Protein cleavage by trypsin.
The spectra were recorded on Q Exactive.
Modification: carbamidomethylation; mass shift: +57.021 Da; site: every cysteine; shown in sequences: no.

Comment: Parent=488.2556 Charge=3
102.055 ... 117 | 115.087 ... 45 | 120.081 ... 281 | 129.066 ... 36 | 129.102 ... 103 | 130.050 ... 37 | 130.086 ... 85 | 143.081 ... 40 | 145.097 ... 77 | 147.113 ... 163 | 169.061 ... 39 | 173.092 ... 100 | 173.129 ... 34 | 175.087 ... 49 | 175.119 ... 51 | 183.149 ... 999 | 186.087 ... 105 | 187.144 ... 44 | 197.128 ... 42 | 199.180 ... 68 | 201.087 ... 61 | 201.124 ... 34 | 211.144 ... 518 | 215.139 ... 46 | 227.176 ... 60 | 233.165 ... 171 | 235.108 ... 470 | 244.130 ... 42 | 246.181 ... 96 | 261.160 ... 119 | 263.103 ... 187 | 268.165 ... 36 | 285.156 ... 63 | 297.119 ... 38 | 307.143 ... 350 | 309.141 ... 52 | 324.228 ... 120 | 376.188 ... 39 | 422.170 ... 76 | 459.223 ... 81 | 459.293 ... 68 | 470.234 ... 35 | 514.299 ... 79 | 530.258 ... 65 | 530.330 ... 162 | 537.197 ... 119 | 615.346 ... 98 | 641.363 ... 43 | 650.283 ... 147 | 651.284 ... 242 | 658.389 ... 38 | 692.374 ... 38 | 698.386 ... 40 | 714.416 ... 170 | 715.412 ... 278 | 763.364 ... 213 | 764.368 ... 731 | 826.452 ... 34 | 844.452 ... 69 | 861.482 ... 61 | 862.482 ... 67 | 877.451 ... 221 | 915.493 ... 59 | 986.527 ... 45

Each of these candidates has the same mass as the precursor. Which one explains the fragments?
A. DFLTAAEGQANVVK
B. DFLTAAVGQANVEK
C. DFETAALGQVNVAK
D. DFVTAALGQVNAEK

Final answer: A, DFLTAAEGQANVVK. Matched b and y ion counts: 12 for A, 6 for B, 5 for C and 2 for D.

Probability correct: 99%
Explained peaks: 235.108 a2 | 120.081 F immonium | 715.412 y7 | 263.103 b2 | 147.113 y1 | 530.330 y5 | 102.055 E immonium | 129.102 y1-H2O | 246.181 y2 | 130.086 y1-NH3 | 459.223 b4-H2O | 844.452 y8 | 459.293 y4 | 530.258 b5-H2O | 285.156 int(ANV) | 915.493 y9 | 986.527 y10 | 641.363 y6-NH3 | 244.130 int(TAA) | 698.386 y7-NH3 | 376.188 b3 | 658.389 y6 | 173.129 y3++